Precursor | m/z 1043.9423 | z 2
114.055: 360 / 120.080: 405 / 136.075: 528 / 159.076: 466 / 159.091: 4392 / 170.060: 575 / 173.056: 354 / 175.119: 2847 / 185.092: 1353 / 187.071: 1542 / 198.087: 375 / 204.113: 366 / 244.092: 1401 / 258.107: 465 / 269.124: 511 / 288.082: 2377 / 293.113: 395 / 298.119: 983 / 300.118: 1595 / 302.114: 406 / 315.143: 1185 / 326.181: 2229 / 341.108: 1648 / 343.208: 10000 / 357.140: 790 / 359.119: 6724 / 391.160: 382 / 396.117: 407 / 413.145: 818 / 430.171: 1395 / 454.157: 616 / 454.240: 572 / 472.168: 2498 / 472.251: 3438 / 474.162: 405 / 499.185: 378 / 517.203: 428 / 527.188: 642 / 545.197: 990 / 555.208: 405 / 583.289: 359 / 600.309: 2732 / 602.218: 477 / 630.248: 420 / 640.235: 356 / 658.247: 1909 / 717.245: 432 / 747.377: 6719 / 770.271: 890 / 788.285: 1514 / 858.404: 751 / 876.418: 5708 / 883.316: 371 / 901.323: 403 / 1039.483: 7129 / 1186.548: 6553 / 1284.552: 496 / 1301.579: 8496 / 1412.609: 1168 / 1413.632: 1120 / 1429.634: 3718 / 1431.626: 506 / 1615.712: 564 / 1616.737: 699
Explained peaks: 175.119 y1 +R, 343.208 y3 +PA, 472.251 y4 +E, 600.309 y5 +Q, 747.377 y6 +F, 876.418 y7 +E, 1039.483 y8 +Y, 1186.548 y9 +F, 1301.579 y10 +D, 1429.634 y11 +Q, 1615.712 y12 +W, 114.055 b1 +(ac)-A, 185.092 b2 +A, 300.118 b3 +D, 357.140 b4 +G, 472.168 b5 +D, 658.247 b6 +W, 901.323 b8 +QD, 326.181 y3-NH3, 454.240 y4-H2O, 858.404 y7-H2O, 1284.552 y10-NH3, 1412.609 y11-NH3, 454.157 b5-H2O, 640.235 b6-H2O, 883.316 b8-H2O, 630.248 a6, 159.076 internal AD-CO, 173.056 internal DG, 187.071 internal AD, 244.092 internal QD, 258.107 internal QE, 288.082 internal DGD, 293.113 internal YE, 302.114 internal DW, 315.143 internal WQ, 359.119 internal ADGD, 391.160 internal QDF, 430.171 internal DWQ, 474.162 internal DGDW, 545.197 internal DWQD, 555.208 internal DFYE, 120.080 immonium F, 136.075 immonium Y, 159.091 immonium W
Candidates, best first:
  (ac)-AADGDWQDFYEFQEPAR | 0.99
Molecular formula: C94H123N23O32 | Precursor mass error: -0.2 ppm | Share of listed intensity explained: 88% | Cleavages seen: 15 of 16 | Observed mass: 2085.870 Da

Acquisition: The digestion used trypsin. The mass spectrometer was Orbitrap Fusion Lumos.